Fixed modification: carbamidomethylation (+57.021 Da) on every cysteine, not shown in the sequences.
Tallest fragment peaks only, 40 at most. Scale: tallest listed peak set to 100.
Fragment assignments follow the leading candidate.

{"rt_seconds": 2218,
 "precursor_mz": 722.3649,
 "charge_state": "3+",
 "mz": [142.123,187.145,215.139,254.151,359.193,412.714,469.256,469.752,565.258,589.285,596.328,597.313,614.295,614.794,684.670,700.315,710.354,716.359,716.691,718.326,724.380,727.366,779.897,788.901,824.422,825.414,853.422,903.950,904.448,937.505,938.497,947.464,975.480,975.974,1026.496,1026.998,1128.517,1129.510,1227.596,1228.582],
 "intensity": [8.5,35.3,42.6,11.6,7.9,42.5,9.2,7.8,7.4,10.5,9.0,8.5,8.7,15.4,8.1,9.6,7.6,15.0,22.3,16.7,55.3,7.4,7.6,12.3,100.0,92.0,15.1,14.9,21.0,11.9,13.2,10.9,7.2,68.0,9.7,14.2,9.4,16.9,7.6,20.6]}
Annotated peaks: 596.328 y5, 727.366 y6, 824.422 y7, 412.714 y7++, 937.505 y8, 469.256 y8++, 724.380 y13++, 788.901 y14++, 853.422 y15++, 903.950 y16++, 947.464 y17++, 975.974 y18++, 1026.496 y19++, 684.670 y19+++, 215.139 b2, 359.193 b4, 589.285 b6, 718.326 b7, 1129.510 b11, 1228.582 b12, 779.897 y14-H2O++, 254.151 b3-H2O, 700.315 b7-H2O, 187.145 a2, 716.359 parent-H2O+++, 716.691 parent-NH3+++, 904.448 y16++ isotope, 1026.998 y19++ isotope
Plausible peptides:
- LTGSTEEPQ(deam)GQVLPMGVQHR | tentative
- LTGSTEEPQGQ(deam)VLPMGVQHR | tentative
The peaks do not settle the modification site.
Species: Homo sapiens

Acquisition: Species: Homo sapiens. Enzyme: trypsin. Method used for fragmentation: HCD.